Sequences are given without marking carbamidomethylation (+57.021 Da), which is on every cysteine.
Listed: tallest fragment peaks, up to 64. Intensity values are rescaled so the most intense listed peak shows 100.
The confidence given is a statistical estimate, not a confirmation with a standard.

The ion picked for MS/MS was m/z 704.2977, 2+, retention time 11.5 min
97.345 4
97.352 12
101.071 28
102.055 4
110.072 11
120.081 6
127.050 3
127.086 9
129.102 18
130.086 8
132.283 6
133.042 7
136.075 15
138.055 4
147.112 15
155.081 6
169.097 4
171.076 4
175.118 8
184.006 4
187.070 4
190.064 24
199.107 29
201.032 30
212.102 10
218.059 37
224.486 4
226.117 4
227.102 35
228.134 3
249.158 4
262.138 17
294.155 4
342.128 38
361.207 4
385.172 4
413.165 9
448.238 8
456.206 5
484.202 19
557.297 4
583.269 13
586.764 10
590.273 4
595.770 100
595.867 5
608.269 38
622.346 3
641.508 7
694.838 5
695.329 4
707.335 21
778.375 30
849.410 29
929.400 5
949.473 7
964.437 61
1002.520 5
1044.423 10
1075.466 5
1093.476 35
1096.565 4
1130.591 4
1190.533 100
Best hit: GCPEDAAVCSVDK (prob. 99%)
Mods: only the fixed ones
Chemical formula: C55H90N16O23S2
Protein: Cation-independent mannose-6-phosphate receptor (IGF2R, B1H0W0)
Protein positions: 534-546
Precursor neutral mass: 1406.581 Da
Order not fixed by the main ion series: G1-C2
Peak assignments: {"147.112": "y1", "262.138": "y2", "361.207": "y3", "448.238": "y4", "608.269": "y5", "707.335": "y6", "778.375": "y7", "849.410": "y8", "964.437": "y9", "1093.476": "y10", "1190.533": "y11", "595.770": "y11 2+", "218.059": "b2", "129.102": "y1-H2O", "130.086": "y1-NH3", "1075.466": "y10-H2O", "586.764": "y11-H2O 2+", "190.064": "a2", "187.070": "DA internal", "199.107": "PE-CO internal", "227.102": "PE internal", "342.128": "PED internal", "413.165": "PEDA internal", "484.202": "PEDAA internal", "583.269": "PEDAAV internal", "102.055": "E immonium", "133.042": "C(cam) immonium"}

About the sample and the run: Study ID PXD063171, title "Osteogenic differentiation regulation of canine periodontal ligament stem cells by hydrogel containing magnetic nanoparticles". The sample is from Canis lupus lupus. The sample: material: periodontal ligament stem cells. The digesting enzyme was trypsin. Acquisition was done on Q Exactive.